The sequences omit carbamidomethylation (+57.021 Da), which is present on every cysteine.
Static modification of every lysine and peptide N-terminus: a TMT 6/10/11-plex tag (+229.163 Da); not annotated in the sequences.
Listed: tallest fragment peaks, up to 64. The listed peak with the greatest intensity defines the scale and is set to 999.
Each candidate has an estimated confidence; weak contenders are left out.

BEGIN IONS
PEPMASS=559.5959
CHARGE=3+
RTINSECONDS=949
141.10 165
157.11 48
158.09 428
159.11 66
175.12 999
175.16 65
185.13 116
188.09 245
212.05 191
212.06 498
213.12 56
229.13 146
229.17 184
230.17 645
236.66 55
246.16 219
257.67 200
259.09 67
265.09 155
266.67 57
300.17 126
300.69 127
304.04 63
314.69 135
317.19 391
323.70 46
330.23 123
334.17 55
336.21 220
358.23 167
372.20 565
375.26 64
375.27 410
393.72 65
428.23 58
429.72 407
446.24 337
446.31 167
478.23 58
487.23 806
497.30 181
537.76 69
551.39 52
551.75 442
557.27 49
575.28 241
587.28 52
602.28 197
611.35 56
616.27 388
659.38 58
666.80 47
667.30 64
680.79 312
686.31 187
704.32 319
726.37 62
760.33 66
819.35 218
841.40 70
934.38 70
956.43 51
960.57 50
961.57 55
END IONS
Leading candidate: QRNDDDEEEAAR (confident)
Explained intensity: 69% | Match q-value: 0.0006 | Protein: Caldesmon 1 (Cald1, E9QA15) | Position in protein: 28-39 | Precursor neutral mass: 1675.766 Da | Termini: one end was not made by the enzyme
Marked peaks:
175.12: y1
246.16: y2
317.19: y3
446.24: y4
575.28: y5
704.32: y6
819.35: y7
934.38: y8
358.23: b1
257.67: b2(2+)
314.69: b3(2+)
372.20: b4(2+)
429.72: b5(2+)
487.23: b6(2+)
551.75: b7(2+)
616.27: b8(2+)
680.79: b9(2+)
157.11: y1-H2O
158.09: y1-NH3
229.13: y2-NH3
300.17: y3-NH3
428.23: y4-H2O
557.27: y5-H2O
686.31: y6-H2O
497.30: b2-NH3
611.35: b3-NH3
726.37: b4-NH3
841.40: b5-NH3
956.43: b6-NH3
478.23: b6-H2O(2+)
330.23: a1
259.09: int EE
230.17: whole tag

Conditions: The sample comes from Mus musculus. Sample details: material: liver. Cleavage enzyme: trypsin. Instrument: Q Exactive HF.